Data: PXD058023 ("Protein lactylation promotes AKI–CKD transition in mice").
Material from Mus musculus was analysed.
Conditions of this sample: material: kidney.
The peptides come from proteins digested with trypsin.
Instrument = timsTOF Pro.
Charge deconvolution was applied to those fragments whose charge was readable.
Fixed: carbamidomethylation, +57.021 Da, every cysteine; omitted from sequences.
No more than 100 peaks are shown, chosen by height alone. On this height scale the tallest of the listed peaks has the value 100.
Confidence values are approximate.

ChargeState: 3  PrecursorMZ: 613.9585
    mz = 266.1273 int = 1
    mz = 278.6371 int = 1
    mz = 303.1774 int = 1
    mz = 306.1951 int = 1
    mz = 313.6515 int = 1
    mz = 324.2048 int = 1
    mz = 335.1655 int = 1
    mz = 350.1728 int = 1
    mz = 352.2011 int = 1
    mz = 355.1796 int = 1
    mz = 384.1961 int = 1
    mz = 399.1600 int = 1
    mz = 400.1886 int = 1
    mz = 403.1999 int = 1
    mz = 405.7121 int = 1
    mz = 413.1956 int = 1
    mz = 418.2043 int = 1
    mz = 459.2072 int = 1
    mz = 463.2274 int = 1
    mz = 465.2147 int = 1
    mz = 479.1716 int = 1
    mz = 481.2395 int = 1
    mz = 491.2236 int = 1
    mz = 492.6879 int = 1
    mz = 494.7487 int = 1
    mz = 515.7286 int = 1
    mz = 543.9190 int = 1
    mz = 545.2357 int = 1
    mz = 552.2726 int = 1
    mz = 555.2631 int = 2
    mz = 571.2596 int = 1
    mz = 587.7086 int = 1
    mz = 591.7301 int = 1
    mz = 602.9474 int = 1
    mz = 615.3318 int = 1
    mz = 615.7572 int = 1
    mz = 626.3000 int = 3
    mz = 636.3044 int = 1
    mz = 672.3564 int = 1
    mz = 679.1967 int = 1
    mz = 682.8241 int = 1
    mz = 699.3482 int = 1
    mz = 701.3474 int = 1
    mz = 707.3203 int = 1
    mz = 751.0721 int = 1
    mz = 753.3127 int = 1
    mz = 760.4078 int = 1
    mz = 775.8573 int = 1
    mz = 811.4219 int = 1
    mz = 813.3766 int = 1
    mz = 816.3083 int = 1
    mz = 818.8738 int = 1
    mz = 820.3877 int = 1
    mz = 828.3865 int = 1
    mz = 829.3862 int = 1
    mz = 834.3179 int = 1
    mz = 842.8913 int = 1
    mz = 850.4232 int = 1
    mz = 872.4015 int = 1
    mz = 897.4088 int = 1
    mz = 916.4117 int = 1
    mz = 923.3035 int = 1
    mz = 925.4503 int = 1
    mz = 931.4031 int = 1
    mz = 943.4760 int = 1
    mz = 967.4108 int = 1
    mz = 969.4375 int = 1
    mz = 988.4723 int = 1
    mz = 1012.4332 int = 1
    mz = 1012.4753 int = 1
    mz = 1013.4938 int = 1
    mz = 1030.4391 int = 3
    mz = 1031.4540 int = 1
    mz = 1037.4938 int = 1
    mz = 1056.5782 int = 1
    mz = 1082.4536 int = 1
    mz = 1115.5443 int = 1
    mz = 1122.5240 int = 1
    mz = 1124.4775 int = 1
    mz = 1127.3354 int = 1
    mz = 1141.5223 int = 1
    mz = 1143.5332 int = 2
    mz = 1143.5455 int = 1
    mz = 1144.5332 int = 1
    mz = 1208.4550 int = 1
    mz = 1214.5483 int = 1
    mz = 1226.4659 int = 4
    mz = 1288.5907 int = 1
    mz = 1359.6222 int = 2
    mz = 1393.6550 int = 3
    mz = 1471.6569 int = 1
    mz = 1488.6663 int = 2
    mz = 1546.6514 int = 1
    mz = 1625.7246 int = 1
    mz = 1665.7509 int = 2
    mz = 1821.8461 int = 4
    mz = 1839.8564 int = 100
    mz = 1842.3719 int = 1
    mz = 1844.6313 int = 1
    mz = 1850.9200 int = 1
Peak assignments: y5 2+ at 313.6515, a2 at 324.2048, b2-NH3 at 335.1655, b5 2+ at 350.1728, b2 at 352.2011, y3-H2O at 400.1886, y7 2+ at 405.7121, y3 at 418.2043, y8 2+ at 463.2274, b3 at 481.2395, b8 2+ at 515.7286, b4 at 552.2726, y4 at 555.2631, y10 2+ at 571.2596, y5 at 626.3000, b5 at 699.3482, b13 2+ at 775.8573, y14 2+ at 813.3766, b6 at 828.3865, b7-H2O at 897.4088, y8 at 925.4503, b8-H2O at 1012.4332, y9 at 1012.4753, b8 at 1030.4391, y10-NH3 at 1124.4775, y10 at 1141.5223, b9 at 1143.5332, b9 13C at 1144.5332, b10 at 1214.5483, y11 at 1288.5907, y12 at 1359.6222, y13-NH3 at 1471.6569, y13 at 1488.6663, y14 at 1625.7246, b14 at 1665.7509, parent at 1839.8564
Match: K(hib)HEAFESDLAAHQDR
P(correct): 0.40